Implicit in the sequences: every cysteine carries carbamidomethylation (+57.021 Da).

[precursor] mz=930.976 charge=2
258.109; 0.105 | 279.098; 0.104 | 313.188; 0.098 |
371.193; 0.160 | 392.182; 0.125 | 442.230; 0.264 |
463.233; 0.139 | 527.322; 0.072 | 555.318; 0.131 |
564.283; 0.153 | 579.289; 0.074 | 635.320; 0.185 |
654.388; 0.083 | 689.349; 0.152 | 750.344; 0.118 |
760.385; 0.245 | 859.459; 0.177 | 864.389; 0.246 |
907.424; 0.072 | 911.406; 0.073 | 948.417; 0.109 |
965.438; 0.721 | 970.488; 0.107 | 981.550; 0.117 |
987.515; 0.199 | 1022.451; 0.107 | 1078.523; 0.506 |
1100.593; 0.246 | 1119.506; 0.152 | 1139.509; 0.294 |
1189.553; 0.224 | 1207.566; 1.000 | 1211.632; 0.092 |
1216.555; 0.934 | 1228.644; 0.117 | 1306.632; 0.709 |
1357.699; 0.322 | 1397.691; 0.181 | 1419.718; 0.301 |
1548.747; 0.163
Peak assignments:
258.109: int. QE
313.188: b3
371.193: int. LQE
442.230: b4
463.233: y4
527.322: a5
555.318: b5
564.283: y5
635.320: y6
654.388: b6
750.344: y7
864.389: y8
948.417: y9-NH3
965.438: y9
1078.523: y10
1189.553: y11-H2O
1207.566: y11
1306.632: y12
1419.718: y13
Sequence: ALQELVEITNDATMANK
Posterior probability: 99%
Other candidates: none in contention
Modifications: none; Calculated mass: 1859.9299 Da; Explained intensity: 57%; Bonds covered: 11 of 16; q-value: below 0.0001; Order taken from the database: A1-Q3, M14-K17
Further peaks fit a co-eluting peptide: DYLLEQLQVAGTASEPK [z=2] - b2 279.098, b3 392.182, y7 689.349, y8 760.385, y9 859.459, y10 987.515, y11 1100.593, y13 1357.699

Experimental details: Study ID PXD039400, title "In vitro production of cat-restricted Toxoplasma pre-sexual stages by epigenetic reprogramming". Species listed for the study: Homo sapiens and Toxoplasma gondii RH. Sample details: strain: RH AP2XII-1 mAID / AP2XI-2 mAID; material: infected human foreskin fibroblast cells; genotype: AP2XII-1 and AP2XI-2 conditional double knockdown (auxin-inducible degron); treatment: indole-3-acetic acid (AP2 depletion); time: 48 h; medium: DMEM with 10% fetal bovine serum. The protease used was trypsin. What were the spectra measured on? Q Exactive HF.